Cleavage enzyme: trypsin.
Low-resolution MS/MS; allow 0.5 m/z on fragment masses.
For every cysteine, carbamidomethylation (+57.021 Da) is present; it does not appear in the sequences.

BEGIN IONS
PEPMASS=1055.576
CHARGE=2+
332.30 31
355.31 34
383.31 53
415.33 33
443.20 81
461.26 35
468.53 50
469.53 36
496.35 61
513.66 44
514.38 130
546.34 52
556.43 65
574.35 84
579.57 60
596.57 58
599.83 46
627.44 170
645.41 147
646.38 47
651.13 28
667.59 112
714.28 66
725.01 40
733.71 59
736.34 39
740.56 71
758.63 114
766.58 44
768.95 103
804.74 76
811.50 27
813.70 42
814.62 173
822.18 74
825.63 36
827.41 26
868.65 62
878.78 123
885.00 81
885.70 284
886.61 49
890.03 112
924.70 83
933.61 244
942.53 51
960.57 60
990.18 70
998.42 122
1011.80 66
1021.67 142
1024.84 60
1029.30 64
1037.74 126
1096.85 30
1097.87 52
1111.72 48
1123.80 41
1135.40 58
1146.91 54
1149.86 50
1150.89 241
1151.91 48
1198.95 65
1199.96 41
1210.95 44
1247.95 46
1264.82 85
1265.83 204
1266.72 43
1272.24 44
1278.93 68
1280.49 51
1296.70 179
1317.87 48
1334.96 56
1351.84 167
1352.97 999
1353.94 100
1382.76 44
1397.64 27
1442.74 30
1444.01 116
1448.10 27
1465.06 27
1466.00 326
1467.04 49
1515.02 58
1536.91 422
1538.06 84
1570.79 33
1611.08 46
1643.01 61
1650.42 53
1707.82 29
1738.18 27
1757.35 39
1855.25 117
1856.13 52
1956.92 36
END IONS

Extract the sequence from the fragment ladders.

Given a precursor m/z of 1055.576 and a charge of 2+, the neutral mass equals 2109.137 Da.

y series, C-terminal end first, starting from the mass of water plus a proton (19.018):
y? 355.31: +336.29 = a gap of unknown composition
y? 468.53: +113.22 = L/I
y? 596.57: +128.04 = K/Q
y? 667.59: +71.02 = A
y? 814.62: +147.03 = F
y? 885.70: +71.08 = A
y? 1021.67: +135.97 = a gap of unknown composition
y? 1150.89: +129.22 = E
y? 1265.83: +114.94 = D
y? 1352.97: +87.14 = S
y? 1466.00: +113.03 = L/I
y? 1536.91: +70.91 = A
The whole peptide (MH+) lies 573.23 above the last y ion, matching a gap of unknown composition

The b series goes from the N-terminus, and its starting value is a proton (1.007):
b? 332.30: +331.29 = a gap of unknown composition
b? 461.26: +128.96 = E
b? 574.35: +113.09 = L/I
b? 645.41: +71.06 = A
b? 758.63: +113.22 = L/I
b? 960.57: +201.94 = possibly A + M, or D + S, or T + T (order not shown)
b? 1296.70: +336.13 = a gap of unknown composition
b? 1444.01: +147.31 = F
b? 1515.02: +71.01 = A
b? 1643.01: +127.99 = K/Q
b? 1855.25: +212.24 = possibly D + P, or L/I + V (order not shown)
Difference between MH+ less water and the last b ion: 236.88 = a gap of unknown composition

Given the precursor mass, the b ion at 1855.25 and the y ion at 355.31 break bonds that are 99.41 apart: V

Putting the steps together: [331.29 Da]ELALSDE[135.97 Da]AFA(K/Q)LV[236.88 Da]. This is not a full sequence. Leu and Ile weigh the same, so both are written L.

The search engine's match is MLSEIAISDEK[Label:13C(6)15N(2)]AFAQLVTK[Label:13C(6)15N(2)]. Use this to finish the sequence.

331.29 Da is MLS, whose residues add up to 331.157.
135.97 Da is K[Label:13C(6)15N(2)], whose residues add up to 136.109.
236.88 Da is TK[Label:13C(6)15N(2)], whose residues add up to 237.157.
Total: 2109.136 Da calculated, 2109.137 Da from the precursor.

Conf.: secure, 99%
Annotation:
- b3, 332.30
- y3, 355.31
- b4-18, 443.20
- b4, 461.26
- y4, 468.53
- a5, 546.34
- b5-18, 556.43
- b5, 574.35
- y5-17, 579.57
- y5, 596.57
- b6-18, 627.44
- b6, 645.41
- b6 isotope, 646.38
- y6, 667.59
- y13^2+, 733.71
- b7-18, 740.56
- b7, 758.63
- y14^2+, 768.95
- y7, 814.62
- y15^2+, 825.63
- y8-17, 868.65
- b16^2+, 878.78
- y8, 885.70
- y8 isotope, 886.61
- y16^2+, 890.03
- y17-18^2+, 924.70
- y17^2+, 933.61
- b9-18, 942.53
- b9, 960.57
- y18^2+, 990.18
- y9, 1021.67
- y10, 1150.89
- y10 isotope, 1151.91
- y11-18, 1247.95
- y11, 1265.83
- y11 isotope, 1266.72
- b12-18, 1278.93
- b12, 1296.70
- y12-18, 1334.96
- y12, 1352.97
- y12 isotope, 1353.94
- b13, 1444.01
- y13-18, 1448.10
- y13, 1466.00
- y13 isotope, 1467.04
- b14, 1515.02
- y14, 1536.91
- y14 isotope, 1538.06
- b15, 1643.01
- b16-18, 1738.18
- b17, 1855.25
- b17 isotope, 1856.13